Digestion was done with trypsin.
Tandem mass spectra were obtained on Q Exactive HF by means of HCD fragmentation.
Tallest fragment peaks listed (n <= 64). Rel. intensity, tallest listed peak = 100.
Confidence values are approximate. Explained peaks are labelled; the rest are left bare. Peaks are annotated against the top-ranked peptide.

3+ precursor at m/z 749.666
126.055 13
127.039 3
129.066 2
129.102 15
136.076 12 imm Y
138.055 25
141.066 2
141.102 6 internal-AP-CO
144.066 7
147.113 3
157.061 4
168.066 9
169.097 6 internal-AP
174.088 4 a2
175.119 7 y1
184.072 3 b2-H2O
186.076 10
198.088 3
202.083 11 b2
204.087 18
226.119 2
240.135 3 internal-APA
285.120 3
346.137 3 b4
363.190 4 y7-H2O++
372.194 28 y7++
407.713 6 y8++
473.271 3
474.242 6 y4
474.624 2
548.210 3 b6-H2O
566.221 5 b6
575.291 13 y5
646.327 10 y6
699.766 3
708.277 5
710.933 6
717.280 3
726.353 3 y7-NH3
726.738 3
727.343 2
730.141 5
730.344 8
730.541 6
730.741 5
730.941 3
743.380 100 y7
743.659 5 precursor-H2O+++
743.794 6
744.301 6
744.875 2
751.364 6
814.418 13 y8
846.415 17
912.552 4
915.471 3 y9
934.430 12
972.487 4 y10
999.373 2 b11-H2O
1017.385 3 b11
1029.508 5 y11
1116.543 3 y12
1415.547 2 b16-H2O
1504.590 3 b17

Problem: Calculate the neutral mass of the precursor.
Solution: Neutral mass = 3 × (m/z − 1.00728) = 2245.976 Da.

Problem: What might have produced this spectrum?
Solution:
#1 NSGSGYGSSGYNSGGTAPATGNQR, almost certain, 99%

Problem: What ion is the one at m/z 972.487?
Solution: That's y10 at m/z 972.487, in other words the last 10 residues (GTAPATGNQR), charge 1+.

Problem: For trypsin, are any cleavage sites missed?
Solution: No site was missed.